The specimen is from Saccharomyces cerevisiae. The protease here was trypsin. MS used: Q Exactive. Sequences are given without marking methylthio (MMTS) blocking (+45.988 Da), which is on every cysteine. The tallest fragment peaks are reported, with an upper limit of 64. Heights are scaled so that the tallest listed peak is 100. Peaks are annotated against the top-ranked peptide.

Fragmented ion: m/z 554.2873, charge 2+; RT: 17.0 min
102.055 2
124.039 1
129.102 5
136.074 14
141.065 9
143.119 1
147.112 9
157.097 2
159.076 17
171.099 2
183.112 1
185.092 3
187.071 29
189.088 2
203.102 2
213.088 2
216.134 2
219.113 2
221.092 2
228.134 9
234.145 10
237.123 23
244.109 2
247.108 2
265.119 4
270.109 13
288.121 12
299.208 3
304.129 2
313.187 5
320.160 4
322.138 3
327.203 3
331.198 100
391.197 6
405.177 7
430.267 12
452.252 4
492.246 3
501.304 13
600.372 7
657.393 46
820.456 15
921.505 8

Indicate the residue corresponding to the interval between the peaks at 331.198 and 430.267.
The difference is 99.069, which corresponds to valine (V), residue mass 99.068.

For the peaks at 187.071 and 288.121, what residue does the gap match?
Observed difference: 101.050. Matching residue: threonine (T). Residue mass: 101.048.

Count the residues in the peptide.
11 residues in total.

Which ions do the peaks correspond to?
- imm. E, 102.055
- y1-H2O, 129.102
- imm. Y, 136.074
- y1, 147.112
- internal-GV, 157.097
- a2, 159.076
- internal-PS, 185.092
- b2, 187.071
- y2-H2O, 216.134
- internal-YG, 221.092
- internal-GVA, 228.134
- y2, 234.145
- internal-TY-CO, 237.123
- internal-TY-H2O, 247.108
- internal-TY, 265.119
- b3-H2O, 270.109
- b3, 288.121
- internal-TYG-H2O, 304.129
- y3-H2O, 313.187
- internal-YGV, 320.160
- internal-TYG, 322.138
- internal-GVAV, 327.203
- y3, 331.198
- internal-YGVA, 391.197
- y4, 430.267
- y9-H2O^2+, 452.252
- y5, 501.304
- y6, 600.372
- y7, 657.393
- y8, 820.456
- y9, 921.505

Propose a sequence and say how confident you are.
GETYGVAVPSK, probability 99%

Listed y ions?
y1, y2, y3, y4, y5, y6, y7, y8 and y9.

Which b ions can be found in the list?
b2 and b3.

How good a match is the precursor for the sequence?
The theoretical value, m/z 554.2877, yields a relative error of -0.7 ppm.

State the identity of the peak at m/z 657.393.
m/z 657.393 is y7: the last 7 residues (GVAVPSK), charge 1+.